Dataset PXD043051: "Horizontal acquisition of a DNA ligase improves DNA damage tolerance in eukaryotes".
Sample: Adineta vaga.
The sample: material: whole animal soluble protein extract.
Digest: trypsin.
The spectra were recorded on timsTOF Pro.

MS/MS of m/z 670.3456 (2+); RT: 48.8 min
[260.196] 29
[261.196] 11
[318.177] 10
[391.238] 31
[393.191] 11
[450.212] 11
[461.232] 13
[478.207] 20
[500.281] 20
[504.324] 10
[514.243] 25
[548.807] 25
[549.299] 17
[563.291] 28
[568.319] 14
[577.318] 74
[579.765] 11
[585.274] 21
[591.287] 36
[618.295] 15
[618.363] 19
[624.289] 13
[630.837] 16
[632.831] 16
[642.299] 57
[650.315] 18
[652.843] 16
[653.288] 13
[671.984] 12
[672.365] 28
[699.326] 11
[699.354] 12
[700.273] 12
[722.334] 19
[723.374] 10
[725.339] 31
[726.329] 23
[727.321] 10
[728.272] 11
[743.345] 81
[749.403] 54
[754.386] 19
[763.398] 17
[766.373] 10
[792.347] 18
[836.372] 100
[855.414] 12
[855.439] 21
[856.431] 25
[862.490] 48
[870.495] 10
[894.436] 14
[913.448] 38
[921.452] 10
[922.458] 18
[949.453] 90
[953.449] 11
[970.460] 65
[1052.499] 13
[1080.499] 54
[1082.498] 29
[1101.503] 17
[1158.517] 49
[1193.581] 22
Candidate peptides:
  GEGPHLMNIMLK, likely
  GEGPHLMNLMLK, long shot
These differ only by I and L, which have the same mass.
Precursor neutral mass: 1338.677 Da
Peak identities for the first candidate: 260.196 y2, 391.238 y3, 504.324 y4, 618.363 y5, 749.403 y6, 862.490 y7, 500.281 y8^2, 548.807 y9^2, 577.318 y10^2, 478.207 b5, 591.287 b6, 722.334 b7, 836.372 b8, 949.453 b9, 1080.499 b10, 1193.581 b11, 632.831 y11-H2O^2, 450.212 a5, 563.291 a6, 1052.499 a10